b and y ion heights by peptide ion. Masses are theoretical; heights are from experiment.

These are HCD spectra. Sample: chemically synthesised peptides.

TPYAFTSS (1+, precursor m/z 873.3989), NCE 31
193.082, 5 y2+
199.108, 24 b2+
294.130, 5 y3+
362.171, 63 b3+
433.208, 100 b4+
580.277, 24 b5+
681.324, 12 b6+

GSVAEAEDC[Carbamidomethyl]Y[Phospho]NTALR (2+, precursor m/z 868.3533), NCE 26
175.119, 24 y1+
244.129, 8 b3+
288.203, 9 y2+
315.166, 18 b4+
359.240, 9 y3+
444.209, 9 b5+
515.246, 16 b6+
574.331, 8 y5+
644.289, 15 b7+
646.753, 10 y10++
711.274, 22 y11++
746.792, 38 y12++
796.327, 17 y13++
817.360, 18 y6+
977.391, 23 y7+
1092.418, 84 y8+
1221.461, 57 y9+
1292.498, 100 y10+
1421.540, 22 y11+
1492.577, 8 y12+

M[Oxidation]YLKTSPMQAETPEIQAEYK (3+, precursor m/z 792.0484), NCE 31
147.113, 32 y1+
310.176, 21 y2+
311.106, 21 b2+
424.190, 21 b3+
439.219, 5 y3+
489.251, 42 y8++
510.256, 21 y4+
539.774, 16 y9++
548.762, 32 b9++
584.280, 11 b10++
638.314, 11 y5+
648.802, 5 b11++
740.365, 11 b6+
751.398, 32 y6+
769.364, 11 y13++
880.441, 21 y7+
968.458, 21 b8+
977.494, 100 y8+
1078.542, 32 y9+
1096.517, 5 b9+
1207.584, 21 y10+
1278.621, 11 y11+

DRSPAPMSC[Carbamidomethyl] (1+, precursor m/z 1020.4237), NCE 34
179.048, 4 y1+
266.081, 29 y2+
272.135, 22 b2+
359.167, 30 b3+
397.121, 6 y3+
456.220, 1 b4+
494.174, 100 y4+
527.257, 15 b5+
565.211, 5 y5+
662.264, 25 y6+
749.296, 11 y7+
755.350, 5 b7+
842.383, 19 b8+
905.397, 92 y8+

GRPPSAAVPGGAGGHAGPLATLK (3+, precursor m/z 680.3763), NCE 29
147.113, 21 y1+
214.130, 16 b2+
260.197, 16 y2+
319.174, 16 b7++
361.245, 11 y3+
368.709, 11 b8++
454.272, 16 y9++
511.293, 11 y11++
566.305, 5 b6+
575.322, 5 y13++
635.326, 32 b15++
637.342, 32 b7+
642.419, 5 y6+
652.359, 100 y15++
670.845, 21 b16++
736.410, 79 b8+
737.412, 32 y17++
770.477, 26 y8+
839.942, 16 b20++
890.466, 21 b21++
907.536, 5 y9+
913.500, 21 y21++
947.008, 5 b22++
947.506, 16 b11+
1018.543, 5 b12+
1021.579, 5 y11+
1132.586, 16 b14+
1303.712, 21 y15+

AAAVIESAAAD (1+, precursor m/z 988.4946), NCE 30
143.081, 8 b2+
214.119, 46 b3+
313.187, 100 b4+
426.271, 37 b5+
555.314, 26 b6+
563.231, 9 y6+
642.346, 37 b7+
713.383, 45 b8+
784.420, 26 b9+